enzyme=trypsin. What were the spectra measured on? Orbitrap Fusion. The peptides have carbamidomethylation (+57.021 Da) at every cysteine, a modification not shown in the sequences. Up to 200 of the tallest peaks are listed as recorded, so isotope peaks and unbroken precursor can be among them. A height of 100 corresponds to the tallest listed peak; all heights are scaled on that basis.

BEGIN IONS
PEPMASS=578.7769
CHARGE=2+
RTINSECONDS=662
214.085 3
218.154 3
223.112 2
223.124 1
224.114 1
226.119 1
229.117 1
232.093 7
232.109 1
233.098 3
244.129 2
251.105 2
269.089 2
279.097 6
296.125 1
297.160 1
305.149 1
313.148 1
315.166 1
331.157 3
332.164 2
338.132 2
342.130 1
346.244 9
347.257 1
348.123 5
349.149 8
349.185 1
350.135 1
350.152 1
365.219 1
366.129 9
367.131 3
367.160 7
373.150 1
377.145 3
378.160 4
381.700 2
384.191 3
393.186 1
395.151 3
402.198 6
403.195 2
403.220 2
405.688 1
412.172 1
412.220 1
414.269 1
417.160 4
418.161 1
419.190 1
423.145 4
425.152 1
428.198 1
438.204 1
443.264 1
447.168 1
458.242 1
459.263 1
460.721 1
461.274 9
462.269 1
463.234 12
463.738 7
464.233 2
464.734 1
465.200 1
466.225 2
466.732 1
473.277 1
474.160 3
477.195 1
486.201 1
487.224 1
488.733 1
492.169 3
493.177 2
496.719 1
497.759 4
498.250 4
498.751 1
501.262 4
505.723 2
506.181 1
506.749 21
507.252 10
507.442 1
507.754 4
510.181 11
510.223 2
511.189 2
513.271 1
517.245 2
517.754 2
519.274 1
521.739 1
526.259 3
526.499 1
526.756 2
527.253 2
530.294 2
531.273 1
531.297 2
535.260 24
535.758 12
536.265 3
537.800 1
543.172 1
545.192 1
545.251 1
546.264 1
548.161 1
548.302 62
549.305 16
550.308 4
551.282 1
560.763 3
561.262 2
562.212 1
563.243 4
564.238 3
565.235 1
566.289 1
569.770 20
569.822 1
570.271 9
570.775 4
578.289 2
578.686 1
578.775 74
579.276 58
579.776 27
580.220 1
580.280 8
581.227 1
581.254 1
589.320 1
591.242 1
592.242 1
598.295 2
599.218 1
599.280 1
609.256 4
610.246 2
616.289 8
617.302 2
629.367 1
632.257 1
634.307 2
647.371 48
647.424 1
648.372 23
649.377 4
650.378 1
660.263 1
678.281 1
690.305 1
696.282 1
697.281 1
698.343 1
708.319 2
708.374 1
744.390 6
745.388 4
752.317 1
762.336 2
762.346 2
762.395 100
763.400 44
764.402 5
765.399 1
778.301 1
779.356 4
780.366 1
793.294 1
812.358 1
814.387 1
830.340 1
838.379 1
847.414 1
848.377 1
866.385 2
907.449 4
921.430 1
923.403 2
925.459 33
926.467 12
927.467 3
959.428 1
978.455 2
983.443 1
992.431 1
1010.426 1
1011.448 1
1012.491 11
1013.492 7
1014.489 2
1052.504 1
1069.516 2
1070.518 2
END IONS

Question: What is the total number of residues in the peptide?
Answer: Peptide length = 11 residues.

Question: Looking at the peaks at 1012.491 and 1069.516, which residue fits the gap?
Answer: Subtraction gives 57.025, which matches the residue mass of glycine (G) (57.021).

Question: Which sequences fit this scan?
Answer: {"SGSYDVSDKAK": "very high"}

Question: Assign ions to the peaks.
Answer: y3 346.244; y4 461.274; y5 548.302; y6 647.371; y7 762.395; y7++ 381.700; y8 925.459; y8++ 463.234; y9 1012.491; y9++ 506.749; y10 1069.516; y10++ 535.260; b3 232.093; b4 395.151; b5 510.181; b6 609.256; b7 696.282; b10++ 505.723; y4-H2O 443.264; y5-H2O 530.294; y5-NH3 531.273; y7-H2O 744.390; y8-H2O 907.449; y10-H2O++ 526.259; b3-H2O 214.085; b4-H2O 377.145; b5-H2O 492.169; b6-H2O 591.242; b8-H2O 793.294; b10-H2O 992.431; b10-H2O++ 496.719; a4 367.160; a6 581.254; parent-H2O++ 569.770; parent++ 578.775; int(DK) 244.129; int(YD) 279.097; int(SDK-H2O) 313.148; int(DKA) 315.166; int(SDK) 331.157; int(SYD) 366.129; int(SDKA) 402.198; int(DVSD) 417.160; b3 isotope 233.098; int(SYD) isotope 367.131; int(DVSD) isotope 418.161; y8++ isotope 463.738; y9++ isotope 507.252; y9++ 2nd isotope 507.754; b5 isotope 511.189; y10-H2O++ isotope 526.756; y10-H2O++ 2nd isotope 527.253; y10++ isotope 535.758; y10++ 2nd isotope 536.265; y5 isotope 549.305; y5 2nd isotope 550.308; parent-H2O++ isotope 570.271; parent-H2O++ 2nd isotope 570.775; parent++ isotope 579.276; parent++ 2nd isotope 579.776; parent++ 3rd isotope 580.280; y6 isotope 648.372; y6 2nd isotope 649.377; y6 3rd isotope 650.378; b7 isotope 697.281; y7-H2O isotope 745.388; y7 isotope 763.400; y7 2nd isotope 764.402; y7 3rd isotope 765.399; y8 isotope 926.467; y8 2nd isotope 927.467; y9 isotope 1013.492; y9 2nd isotope 1014.489; y10 isotope 1070.518